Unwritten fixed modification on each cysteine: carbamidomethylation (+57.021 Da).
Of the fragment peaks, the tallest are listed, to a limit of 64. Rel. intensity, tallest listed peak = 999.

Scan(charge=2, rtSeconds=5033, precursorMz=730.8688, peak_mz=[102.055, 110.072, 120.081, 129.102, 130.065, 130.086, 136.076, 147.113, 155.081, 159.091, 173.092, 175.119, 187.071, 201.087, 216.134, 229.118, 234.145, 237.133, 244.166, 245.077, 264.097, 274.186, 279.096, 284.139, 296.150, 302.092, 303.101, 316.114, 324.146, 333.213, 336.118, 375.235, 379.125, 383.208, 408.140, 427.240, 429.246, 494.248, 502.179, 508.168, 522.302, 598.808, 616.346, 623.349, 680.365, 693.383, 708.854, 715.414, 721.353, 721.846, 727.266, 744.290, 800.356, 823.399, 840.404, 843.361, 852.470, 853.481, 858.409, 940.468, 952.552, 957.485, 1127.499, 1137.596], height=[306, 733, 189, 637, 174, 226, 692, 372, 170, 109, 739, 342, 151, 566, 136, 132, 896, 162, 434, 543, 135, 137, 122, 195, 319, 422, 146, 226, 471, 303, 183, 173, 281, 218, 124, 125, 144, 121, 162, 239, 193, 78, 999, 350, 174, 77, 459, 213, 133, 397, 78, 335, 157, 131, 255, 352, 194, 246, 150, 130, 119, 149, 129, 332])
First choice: HWGIFYIDGQPK, fairly confident
Modifications: none | Elemental formula: C71H97N17O17 | Calculated monoisotopic mass: 1459.7248 Da | Precursor mass error: -1.2 ppm | Share of listed intensity explained: 27% | Bond coverage: 5 of 11
Fragment ions: 110.072 is imm H, 136.076 is imm Y, 129.102 is y_1-H2O, 324.146 is b_2, 244.166 is y_2, 147.113 is y_1, 1137.596 is y_10, 296.150 is a_2, 130.086 is y_1-NH3, 120.081 is imm F, 429.246 is y_4, 494.248 is b_4, 159.091 is imm W

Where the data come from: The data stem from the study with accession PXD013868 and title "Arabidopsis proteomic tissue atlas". The biological source of the sample is Arabidopsis thaliana. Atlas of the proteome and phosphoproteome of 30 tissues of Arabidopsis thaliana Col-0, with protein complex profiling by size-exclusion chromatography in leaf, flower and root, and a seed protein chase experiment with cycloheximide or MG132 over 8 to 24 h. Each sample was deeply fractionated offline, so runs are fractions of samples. Recorded for this sample: strain: Columbia-0; genotype: wild type. Digested with trypsin. MS instrument: Q Exactive HF | fragmentation: HCD.